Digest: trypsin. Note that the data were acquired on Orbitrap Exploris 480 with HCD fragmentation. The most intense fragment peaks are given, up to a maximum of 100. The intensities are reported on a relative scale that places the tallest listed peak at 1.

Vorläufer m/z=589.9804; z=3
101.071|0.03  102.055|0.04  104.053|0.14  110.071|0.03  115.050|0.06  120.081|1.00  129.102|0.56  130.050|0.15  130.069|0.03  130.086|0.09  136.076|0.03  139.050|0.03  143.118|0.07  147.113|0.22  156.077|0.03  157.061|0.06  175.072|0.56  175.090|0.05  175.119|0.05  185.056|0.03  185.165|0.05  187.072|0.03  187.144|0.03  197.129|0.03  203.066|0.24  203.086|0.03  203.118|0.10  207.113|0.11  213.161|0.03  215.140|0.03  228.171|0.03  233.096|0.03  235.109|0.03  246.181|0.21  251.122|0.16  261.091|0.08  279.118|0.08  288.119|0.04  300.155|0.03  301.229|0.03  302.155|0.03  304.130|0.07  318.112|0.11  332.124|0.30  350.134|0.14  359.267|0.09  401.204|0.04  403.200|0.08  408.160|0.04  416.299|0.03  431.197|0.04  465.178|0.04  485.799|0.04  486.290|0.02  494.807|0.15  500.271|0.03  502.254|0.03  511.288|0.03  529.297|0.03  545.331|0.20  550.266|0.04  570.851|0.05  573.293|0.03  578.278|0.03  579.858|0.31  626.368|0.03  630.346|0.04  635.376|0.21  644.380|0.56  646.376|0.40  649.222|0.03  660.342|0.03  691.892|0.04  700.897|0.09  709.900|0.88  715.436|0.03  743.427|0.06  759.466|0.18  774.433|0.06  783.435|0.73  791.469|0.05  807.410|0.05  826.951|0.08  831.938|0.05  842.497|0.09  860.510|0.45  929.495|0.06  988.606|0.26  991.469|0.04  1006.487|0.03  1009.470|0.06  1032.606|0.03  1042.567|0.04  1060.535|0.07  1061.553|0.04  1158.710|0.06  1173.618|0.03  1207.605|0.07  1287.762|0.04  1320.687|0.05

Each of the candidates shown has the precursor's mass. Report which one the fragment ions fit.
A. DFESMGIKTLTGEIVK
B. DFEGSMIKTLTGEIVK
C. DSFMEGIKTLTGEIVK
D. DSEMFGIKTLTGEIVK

DSFMEGIKTLTGEIVK, listed as C. Series b and y, matched ions: 13 for A, 11 for B, 19 for C and 15 for D.

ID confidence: confident
Fragment ions:
102.055	immonium E
104.053	immonium M
120.081	immonium F
129.102	y1-18
130.086	y1-17
147.113	y1
175.072	a2
185.056	b2-18
185.165	internal IV-28
187.072	internal EG
187.144	internal TL-28
197.129	internal TL-18
203.066	b2
207.113	internal SF-28
213.161	internal IV
215.140	internal TL
228.171	y2-18
233.096	internal ME-28
235.109	internal SF
246.181	y2
251.122	internal FM-28
261.091	internal ME
279.118	internal FM
288.119	internal TGE
300.155	internal EGI
318.112	internal MEG
332.124	b3-18
350.134	b3
359.267	y3
401.204	internal LTGE
408.160	internal FME
431.197	internal MEGI
465.178	internal FMEG
485.799	y9-18^2
486.290	y9-17^2
494.807	y9^2
545.331	y5
570.851	y11-18^2
579.858	y11^2
635.376	y12-18^2
644.380	y12^2
646.376	y6
700.897	y13-18^2
709.900	y13^2
759.466	y7
774.433	y14-18^2
783.435	y14^2
826.951	y15^2
842.497	y8-18
860.510	y8
988.606	y9
1009.470	b9
1158.710	y11
1287.762	y12